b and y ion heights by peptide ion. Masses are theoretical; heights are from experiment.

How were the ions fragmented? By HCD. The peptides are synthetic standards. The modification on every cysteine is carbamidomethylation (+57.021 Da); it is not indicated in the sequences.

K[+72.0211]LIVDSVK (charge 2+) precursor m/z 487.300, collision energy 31
```
(147.113 24) "y1"
(246.181 3) "y2"
(314.207 34) "b2"
(333.213 14) "y3"
(427.292 20) "b3"
(448.240 10) "y4"
(547.309 39) "y5"
(641.387 1) "b5"
(660.393 100) "y6"
(728.419 1) "b6"
(773.477 20) "y7"
```

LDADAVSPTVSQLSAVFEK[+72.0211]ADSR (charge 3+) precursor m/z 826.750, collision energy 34
```
(175.119 100) "y1"
(229.118 23) "b2"
(262.151 33) "y2"
(300.155 8) "b3"
(415.182 5) "b4"
(448.215 10) "y4"
(486.219 7) "b5"
(585.288 13) "b6"
(648.331 16) "y5"
(777.374 23) "y6"
(870.420 6) "b9"
(924.442 47) "y7"
(1023.511 28) "y8"
(1056.521 7) "b11"
(1094.548 17) "y9"
(1181.580 29) "y10"
(1294.664 13) "y11"
```

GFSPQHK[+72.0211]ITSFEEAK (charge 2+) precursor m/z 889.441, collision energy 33
```
(147.113 70) "y1"
(205.097 44) "b2"
(218.150 100) "y2"
(292.129 20) "b3"
(347.193 34) "y3"
(476.235 29) "y4"
(623.304 18) "y5"
(631.325 63) "y10^2+"
(654.299 27) "b6"
(710.336 41) "y6"
(743.880 97) "y12^2+"
(780.870 10) "b13^2+"
(787.396 41) "y13^2+"
(811.383 78) "y7"
(816.389 14) "b14^2+"
(854.416 71) "b7"
(924.467 74) "y8"
(967.500 56) "b8"
(1068.547 26) "b9"
(1124.583 85) "y9"
(1155.579 21) "b10"
(1261.642 74) "y10"
(1302.648 16) "b11"
(1389.701 14) "y11"
(1431.690 33) "b12"
(1486.754 32) "y12"
(1560.733 20) "b13"
(1631.770 12) "b14"
```

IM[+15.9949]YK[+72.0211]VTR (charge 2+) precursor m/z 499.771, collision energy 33
```
(175.119 13) "y1"
(261.127 12) "b2"
(276.167 4) "y2"
(288.179 1) "y4^2+"
(369.711 3) "y5^2+"
(375.235 12) "y3"
(424.190 1) "b3"
(443.229 6) "y6^2+"
(575.351 21) "y4"
(723.375 1) "b5"
(738.414 100) "y5"
(885.450 25) "y6"
```

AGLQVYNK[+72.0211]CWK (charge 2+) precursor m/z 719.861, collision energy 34
```
(129.066 8) "b2"
(147.113 48) "y1"
(242.150 100) "b3"
(333.192 23) "y2"
(370.208 47) "b4"
(469.277 11) "b5"
(1106.530 7) "b9"
```